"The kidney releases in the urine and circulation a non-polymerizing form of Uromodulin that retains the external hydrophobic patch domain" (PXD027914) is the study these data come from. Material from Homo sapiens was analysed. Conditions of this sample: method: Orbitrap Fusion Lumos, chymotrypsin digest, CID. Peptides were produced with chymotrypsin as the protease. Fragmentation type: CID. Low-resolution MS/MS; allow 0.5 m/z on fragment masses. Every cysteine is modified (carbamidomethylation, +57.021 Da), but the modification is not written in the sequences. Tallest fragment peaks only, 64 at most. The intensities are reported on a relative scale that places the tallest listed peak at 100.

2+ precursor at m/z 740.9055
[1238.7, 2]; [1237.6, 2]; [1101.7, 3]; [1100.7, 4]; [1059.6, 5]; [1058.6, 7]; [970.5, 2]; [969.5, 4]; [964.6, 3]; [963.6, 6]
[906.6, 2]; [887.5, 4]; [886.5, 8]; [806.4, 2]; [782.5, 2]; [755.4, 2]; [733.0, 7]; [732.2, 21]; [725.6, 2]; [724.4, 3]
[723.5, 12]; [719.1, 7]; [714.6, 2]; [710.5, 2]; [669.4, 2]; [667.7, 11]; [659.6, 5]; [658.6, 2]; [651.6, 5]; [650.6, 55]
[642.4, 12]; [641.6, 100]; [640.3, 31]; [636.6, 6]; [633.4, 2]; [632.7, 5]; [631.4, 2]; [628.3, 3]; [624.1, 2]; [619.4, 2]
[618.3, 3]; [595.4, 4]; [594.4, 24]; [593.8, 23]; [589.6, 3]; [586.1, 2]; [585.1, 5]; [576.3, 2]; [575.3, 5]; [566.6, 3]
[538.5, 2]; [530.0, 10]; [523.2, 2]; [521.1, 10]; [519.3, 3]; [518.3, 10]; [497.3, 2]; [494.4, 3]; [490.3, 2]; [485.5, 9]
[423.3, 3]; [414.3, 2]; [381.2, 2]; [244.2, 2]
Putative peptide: SRHHGPTITAKLY
Probability correct: 99%
Molecular formula: C66H105N21O18
Theoretical neutral mass: 1479.7946 Da
Precursor mass error: +1.2 ppm
Interpreted peaks:
- 244.2: b2
- 381.2: b3
- 423.3: y3
- 485.5: b9-18(2+)
- 494.4: y4
- 518.3: b4
- 519.3: b4 13C
- 530.0: b10(2+)
- 575.3: b5
- 576.3: b5 13C
- 593.8: b11(2+)
- 595.4: y5
- 641.6: b12-18(2+)
- 650.6: b12(2+)
- 732.2: parent-18(2+)
- 755.4: b7-18
- 886.5: b8
- 887.5: b8 13C
- 963.6: y9
- 964.6: y9 13C
- 969.5: b9-18
- 1058.6: b10
- 1059.6: b10 13C
- 1100.7: y10
- 1101.7: y10 13C
- 1237.6: y11